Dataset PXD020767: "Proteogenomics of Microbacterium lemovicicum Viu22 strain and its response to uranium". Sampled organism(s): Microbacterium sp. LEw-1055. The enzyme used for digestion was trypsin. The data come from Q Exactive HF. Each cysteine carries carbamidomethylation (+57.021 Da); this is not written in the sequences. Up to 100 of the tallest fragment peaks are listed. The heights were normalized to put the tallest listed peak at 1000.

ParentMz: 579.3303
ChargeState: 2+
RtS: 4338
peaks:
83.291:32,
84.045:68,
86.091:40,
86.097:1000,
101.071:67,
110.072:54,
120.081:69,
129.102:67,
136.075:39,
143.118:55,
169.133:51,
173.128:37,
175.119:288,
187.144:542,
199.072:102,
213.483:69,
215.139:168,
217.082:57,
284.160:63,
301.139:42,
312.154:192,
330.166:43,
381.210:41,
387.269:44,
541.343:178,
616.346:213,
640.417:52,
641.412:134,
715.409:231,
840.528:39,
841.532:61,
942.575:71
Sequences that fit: {"ESLIVGGDLVR": "almost certain"}
PTMs: none
Share of listed intensity explained: 53%
Bonds covered: 6 of 10
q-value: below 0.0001
Matched peaks:
  86.097 L/I immonium
  175.119 y1
  715.409 y7
  616.346 y6
  312.154 b3-18
  199.072 b2-18
  84.045 E-18 immonium
  217.082 b2
  387.269 y3
  330.166 b3